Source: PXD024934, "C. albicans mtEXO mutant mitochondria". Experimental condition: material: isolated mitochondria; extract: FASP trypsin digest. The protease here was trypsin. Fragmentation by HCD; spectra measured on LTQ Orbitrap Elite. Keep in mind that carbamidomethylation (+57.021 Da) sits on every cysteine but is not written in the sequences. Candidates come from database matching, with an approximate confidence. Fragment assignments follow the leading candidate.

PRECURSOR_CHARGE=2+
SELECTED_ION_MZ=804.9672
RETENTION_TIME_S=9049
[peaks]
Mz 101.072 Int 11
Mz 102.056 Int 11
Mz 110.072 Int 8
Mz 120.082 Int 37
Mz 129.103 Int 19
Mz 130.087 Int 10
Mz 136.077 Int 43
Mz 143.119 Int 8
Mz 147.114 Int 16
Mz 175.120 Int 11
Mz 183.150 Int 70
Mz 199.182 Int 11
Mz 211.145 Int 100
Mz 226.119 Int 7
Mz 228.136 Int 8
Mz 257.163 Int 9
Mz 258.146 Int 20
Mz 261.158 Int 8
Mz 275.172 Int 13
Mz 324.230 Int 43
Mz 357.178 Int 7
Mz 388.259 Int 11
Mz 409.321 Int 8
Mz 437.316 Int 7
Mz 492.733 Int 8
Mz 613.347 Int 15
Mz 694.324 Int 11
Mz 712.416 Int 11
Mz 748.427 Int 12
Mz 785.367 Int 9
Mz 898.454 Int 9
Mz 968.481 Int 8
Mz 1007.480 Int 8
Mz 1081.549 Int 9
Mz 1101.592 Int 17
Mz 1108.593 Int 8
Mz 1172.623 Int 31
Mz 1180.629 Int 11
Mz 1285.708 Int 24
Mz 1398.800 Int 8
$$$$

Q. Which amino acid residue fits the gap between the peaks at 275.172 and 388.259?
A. Spacing 113.087 -> leucine or isoleucine (L/I), residue mass 113.084.

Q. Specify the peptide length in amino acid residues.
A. Its length is 14 residues.

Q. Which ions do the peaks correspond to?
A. y1 at 147.114, y2 at 275.172, y3 at 388.259, y9 at 1101.592, y10 at 1172.623, y11 at 1285.708, y12 at 1398.800, y13(2+) at 748.427, b2 at 211.145, b3 at 324.230, b4 at 437.316, b10 at 1108.593, y1-18 at 129.103, y1-17 at 130.087, y2-18 at 257.163, y2-17 at 258.146, a2 at 183.150, a4 at 409.321, int. LN at 228.136, int. ELN at 357.178, imm. Q at 101.072, imm. E at 102.056

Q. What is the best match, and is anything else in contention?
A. IPIIADELNELIQK - confident, 99%

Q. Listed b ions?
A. b2, b3, b4 and b10.

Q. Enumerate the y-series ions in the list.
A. y1, y2, y3, y9, y10, y11, y12 and y13.

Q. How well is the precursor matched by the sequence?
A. The theoretical value, m/z 804.9640, yields a relative error of +4.0 ppm.